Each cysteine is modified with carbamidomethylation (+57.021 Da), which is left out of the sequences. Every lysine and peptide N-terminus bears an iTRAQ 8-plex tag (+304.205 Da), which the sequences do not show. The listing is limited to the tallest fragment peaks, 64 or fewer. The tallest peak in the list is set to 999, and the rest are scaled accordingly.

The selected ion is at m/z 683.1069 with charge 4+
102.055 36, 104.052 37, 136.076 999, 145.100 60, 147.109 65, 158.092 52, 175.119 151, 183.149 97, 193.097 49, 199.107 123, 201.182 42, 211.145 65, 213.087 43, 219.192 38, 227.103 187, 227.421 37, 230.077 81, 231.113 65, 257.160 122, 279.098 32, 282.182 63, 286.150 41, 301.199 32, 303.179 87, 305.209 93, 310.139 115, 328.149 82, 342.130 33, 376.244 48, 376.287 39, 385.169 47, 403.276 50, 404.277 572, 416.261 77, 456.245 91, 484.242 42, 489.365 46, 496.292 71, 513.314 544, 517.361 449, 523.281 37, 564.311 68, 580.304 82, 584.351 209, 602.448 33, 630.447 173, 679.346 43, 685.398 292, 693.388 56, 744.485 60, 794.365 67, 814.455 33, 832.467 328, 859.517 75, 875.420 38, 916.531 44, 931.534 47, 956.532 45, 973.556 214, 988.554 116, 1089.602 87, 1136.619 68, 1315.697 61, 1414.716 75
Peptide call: VLLNDGGYYDPETGVFTAPLAGR [near certain, 99%]
Chemical formula: C117[13C]7H189N30[15N]O38 | Calculated monoisotopic mass: 2728.4015 Da | Intensity explained: 86% | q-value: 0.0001
Explained peaks: 102.055 immonium E, 136.076 immonium Y, 158.092 y1-NH3, 175.119 y1, 183.149 internal-PL-CO, 199.107 internal-PE-CO, 211.145 internal-PL, 213.087 internal-DP, 227.103 internal-PE, 230.077 internal-ND, 257.160 y5 2+, 279.098 internal-YD, 282.182 internal-APL, 286.150 y3-NH3, 303.179 y3, 310.139 internal-PET-H2O, 328.149 internal-PET, 342.130 internal-DPE, 376.287 a1, 385.169 internal-PETG, 404.277 b1, 416.261 y4, 456.245 internal-LLND, 484.242 internal-PETGV, 489.365 a2, 496.292 y5-NH3, 513.314 y5, 517.361 b2, 584.351 y6, 602.448 a3, 630.447 b3, 685.398 y7, 744.485 b4, 814.455 y8-H2O, 832.467 y8, 859.517 b5, 916.531 b6, 931.534 y9, 956.532 b7-NH3, 973.556 b7, 988.554 y10, 1089.602 y11, 1136.619 b8, 1315.697 y13, 1414.716 b10

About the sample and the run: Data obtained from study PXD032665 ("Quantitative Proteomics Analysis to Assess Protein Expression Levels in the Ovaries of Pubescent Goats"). The origin of the sample is Capra hircus. Recorded for this sample: strain: Anhui white goat; material: ovary; itraq mix: prepubertal and pubertal ovaries. Digestion protease: trypsin. Measurements were performed with Q Exactive HF as the instrument.